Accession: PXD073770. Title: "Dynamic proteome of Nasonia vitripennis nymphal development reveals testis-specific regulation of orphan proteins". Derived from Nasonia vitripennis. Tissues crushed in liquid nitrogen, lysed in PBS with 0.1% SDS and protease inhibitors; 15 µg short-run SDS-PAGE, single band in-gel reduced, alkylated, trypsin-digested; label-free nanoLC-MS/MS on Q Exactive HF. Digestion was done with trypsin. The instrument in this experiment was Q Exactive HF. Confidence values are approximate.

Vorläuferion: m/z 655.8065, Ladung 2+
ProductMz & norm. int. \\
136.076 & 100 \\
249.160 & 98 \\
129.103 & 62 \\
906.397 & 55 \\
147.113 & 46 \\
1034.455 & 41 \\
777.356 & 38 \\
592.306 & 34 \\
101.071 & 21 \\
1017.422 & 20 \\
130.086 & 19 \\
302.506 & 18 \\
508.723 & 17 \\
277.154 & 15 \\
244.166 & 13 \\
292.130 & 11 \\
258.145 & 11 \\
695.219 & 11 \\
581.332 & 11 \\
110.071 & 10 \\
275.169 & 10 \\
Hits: {"LYQENC(cam)DLQK": "99%"}
Modifications: carbamidomethylation on C6; Error: +0.9 ppm; Matched intensity: 85%; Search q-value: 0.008; Protein: Uncharacterized protein (100679117, A0A7M7GF14); Protein positions: 95-104; Order taken from the database: L1-Y2, N5-L8
Fragment matches:
imm. Q	101.071
y(1)-H2O	129.103
y(1)-NH3	130.086
imm. Y	136.076
y(1)	147.113
a(2)	249.160
y(2)-NH3	258.145
y(2)	275.169
b(2)	277.154
int. YQ	292.130
y(8)-H2O^2	508.723
y(6)	777.356
y(7)	906.397
y(8)-NH3	1017.422
y(8)	1034.455